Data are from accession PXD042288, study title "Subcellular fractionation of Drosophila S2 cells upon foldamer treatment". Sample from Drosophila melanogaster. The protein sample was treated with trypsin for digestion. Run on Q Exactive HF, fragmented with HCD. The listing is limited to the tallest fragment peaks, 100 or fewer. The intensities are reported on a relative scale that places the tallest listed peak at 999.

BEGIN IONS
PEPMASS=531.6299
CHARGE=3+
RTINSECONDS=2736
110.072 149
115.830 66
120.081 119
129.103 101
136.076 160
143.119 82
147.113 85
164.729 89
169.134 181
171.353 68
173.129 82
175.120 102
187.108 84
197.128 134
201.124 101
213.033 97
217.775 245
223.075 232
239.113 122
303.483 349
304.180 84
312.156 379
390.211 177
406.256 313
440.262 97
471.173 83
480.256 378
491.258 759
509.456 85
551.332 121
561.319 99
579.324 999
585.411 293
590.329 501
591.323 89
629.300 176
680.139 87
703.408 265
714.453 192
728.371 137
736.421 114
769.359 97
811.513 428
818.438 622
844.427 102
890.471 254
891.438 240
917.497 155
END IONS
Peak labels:
y1 175.120
y3 390.211
y4 491.258
y5 590.329
y6 703.408
y7 818.438
y8 917.497
b2 239.113
b4 480.256
b5 579.324
b8 890.471
b5-H2O 561.319
a5 551.332
internal-VP-CO 169.134
internal-VT-CO 173.129
internal-VP 197.128
internal-VT 201.124
internal-PVD 312.156
imm(H) 110.072
Likeliest peptide: HTIQVPVDLVTSQR - confident
Formula: C69H117N21O22
Theoretical neutral mass: 1591.8682 Da
Precursor mass error: -0.2 ppm
Intensity explained: 56%
Backbone bonds with an ion: 10 of 13
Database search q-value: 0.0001
Protein match: Thiamine pyrophosphokinase 1 (Dmel\CG14721, Q8T4A5)
Position in protein: 260-273
Taxon: Drosophila melanogaster
Neutral mass: 1591.868 Da
Residues the ladder does not order: H1-T2, I3-Q4, S12-Q13